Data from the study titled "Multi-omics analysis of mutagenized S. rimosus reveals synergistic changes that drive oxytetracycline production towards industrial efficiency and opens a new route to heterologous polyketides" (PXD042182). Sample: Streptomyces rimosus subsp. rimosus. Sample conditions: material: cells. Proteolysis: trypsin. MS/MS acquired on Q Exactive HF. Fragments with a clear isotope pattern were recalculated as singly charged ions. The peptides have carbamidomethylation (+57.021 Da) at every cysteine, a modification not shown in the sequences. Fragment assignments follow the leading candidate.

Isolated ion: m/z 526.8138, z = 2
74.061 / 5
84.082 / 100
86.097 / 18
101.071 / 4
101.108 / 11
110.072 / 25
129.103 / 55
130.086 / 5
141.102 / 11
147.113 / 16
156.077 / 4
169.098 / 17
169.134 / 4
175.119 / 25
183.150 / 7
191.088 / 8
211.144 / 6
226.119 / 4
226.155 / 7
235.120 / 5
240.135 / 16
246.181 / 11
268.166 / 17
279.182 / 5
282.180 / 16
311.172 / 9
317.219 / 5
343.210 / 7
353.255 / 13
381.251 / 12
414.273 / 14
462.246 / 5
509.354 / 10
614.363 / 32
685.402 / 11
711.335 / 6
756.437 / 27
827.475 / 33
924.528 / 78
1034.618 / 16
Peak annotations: y(1) +R = 175.12; y(5) = 614.36; y(6) +A = 685.40; y(7) +A = 756.44; y(8) +A = 827.48; y(9) +P = 924.53; b(2) +KP = 226.16; b(3)-H2O = 279.18; a(1) = 101.11; PAA internal = 240.14; PAAA internal = 311.17; imm(T) = 74.06; imm(K-NH3) = 84.08; imm(L/I) = 86.10; imm(Q) = 101.07
Proposed peptide: KPAAAPQLTR
Confidence: high
Alternatives: none in contention
PTMs: none
Molecular formula: C46H81N15O13
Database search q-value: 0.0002
Taxon: Streptomyces rimosus
Precursor neutral mass: 1051.613 Da
Order not fixed by the main ion series: P6-T9